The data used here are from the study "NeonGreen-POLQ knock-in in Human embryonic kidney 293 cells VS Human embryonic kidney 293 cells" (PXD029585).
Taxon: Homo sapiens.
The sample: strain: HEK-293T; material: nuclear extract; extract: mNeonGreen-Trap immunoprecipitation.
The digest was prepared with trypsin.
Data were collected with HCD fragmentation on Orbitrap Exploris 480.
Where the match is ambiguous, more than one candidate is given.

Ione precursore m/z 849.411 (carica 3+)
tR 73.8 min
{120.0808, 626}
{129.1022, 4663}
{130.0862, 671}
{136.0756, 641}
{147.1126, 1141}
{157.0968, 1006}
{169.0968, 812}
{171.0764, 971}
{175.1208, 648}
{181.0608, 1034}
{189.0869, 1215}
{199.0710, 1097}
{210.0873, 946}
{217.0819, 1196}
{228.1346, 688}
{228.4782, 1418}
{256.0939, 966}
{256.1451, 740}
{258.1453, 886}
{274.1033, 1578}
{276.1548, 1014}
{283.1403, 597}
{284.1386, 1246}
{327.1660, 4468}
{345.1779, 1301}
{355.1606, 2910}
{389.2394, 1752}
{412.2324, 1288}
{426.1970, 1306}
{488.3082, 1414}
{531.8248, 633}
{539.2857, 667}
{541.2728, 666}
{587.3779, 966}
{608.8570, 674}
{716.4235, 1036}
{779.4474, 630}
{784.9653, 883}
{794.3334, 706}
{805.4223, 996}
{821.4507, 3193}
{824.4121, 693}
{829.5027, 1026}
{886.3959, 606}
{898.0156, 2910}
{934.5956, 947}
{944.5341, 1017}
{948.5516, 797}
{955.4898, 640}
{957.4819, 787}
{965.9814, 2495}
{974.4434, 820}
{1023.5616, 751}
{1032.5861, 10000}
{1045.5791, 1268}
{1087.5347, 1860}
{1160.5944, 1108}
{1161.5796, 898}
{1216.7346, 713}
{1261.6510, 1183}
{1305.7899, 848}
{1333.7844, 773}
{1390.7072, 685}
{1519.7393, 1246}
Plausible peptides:
#1 ESGVAGDPWKEETDTDLEVVLEK	99%
Mods: none; Chemical formula: C110H172N26O43; Monoisotopic mass: 2545.2072 Da; Backbone bonds with an ion: 18 of 22; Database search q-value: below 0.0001; From protein: Lysine-rich nucleolar protein 1 (KNOP1, Q1ED39); Residues: 296-318; Precursor neutral mass: 2545.211 Da
Interpreted peaks: 129.10 y1-18, 355.16 b4-18, 965.98 y16(2+), 1087.53 y19(2+), 389.24 y3, 274.10 b3, 488.31 y4, 426.20 b5-18, 412.23 internal PWK, 1045.58 y9, 1519.74 y13, 189.09 a2, 217.08 b2, 1261.65 y11, 147.11 y1, 1160.59 y10, 199.07 b2-18, 716.42 y6, 829.50 y7, 944.53 y8, 276.15 y2, 587.38 y5, 256.09 b3-18, 258.15 y2-18, 957.48 y16-17(2+), 824.41 y14(2+), 228.13 internal GVA, 1390.71 y12, 130.09 y1-17, 541.27 internal PWKE